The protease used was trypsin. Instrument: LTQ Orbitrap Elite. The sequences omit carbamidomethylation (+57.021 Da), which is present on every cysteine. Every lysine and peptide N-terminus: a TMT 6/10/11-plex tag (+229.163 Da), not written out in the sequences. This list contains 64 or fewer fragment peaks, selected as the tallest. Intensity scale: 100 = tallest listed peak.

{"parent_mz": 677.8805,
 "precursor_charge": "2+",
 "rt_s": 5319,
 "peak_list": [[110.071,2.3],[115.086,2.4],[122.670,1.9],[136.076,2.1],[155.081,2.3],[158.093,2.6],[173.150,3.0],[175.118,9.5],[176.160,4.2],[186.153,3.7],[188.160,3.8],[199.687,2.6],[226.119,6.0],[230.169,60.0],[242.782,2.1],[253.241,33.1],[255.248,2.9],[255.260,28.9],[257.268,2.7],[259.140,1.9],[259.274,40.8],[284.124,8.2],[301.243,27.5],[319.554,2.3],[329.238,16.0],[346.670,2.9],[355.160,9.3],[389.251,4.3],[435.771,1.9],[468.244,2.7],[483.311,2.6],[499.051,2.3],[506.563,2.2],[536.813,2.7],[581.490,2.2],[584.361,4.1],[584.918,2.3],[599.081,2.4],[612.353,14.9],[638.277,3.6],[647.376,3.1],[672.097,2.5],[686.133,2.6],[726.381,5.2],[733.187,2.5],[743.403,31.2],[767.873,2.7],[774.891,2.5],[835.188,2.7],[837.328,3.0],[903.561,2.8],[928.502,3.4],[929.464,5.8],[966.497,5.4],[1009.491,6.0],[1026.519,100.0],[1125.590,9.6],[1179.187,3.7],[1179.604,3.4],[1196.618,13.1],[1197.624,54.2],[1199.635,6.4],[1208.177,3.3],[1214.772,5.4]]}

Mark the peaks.
175.118 y1, 389.251 y3, 743.403 y6, 929.464 y8, 1026.519 y9, 329.238 b1, 483.311 b3, 612.353 b4, 966.497 b7, 158.093 y1-NH3, 259.140 y2-NH3, 726.381 y6-NH3, 1009.491 y9-NH3, 301.243 a1, 584.361 a4, 284.124 int(PGE), 355.160 int(EPQ), 468.244 int(PQEL), 638.277 int(PGEPQE), 230.169 intact tag

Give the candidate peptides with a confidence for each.
1) VPGEPQELTR, very high

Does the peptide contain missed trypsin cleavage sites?
Count: 0.

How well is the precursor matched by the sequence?
Error in ppm: +0.7 (calculated m/z 677.8800).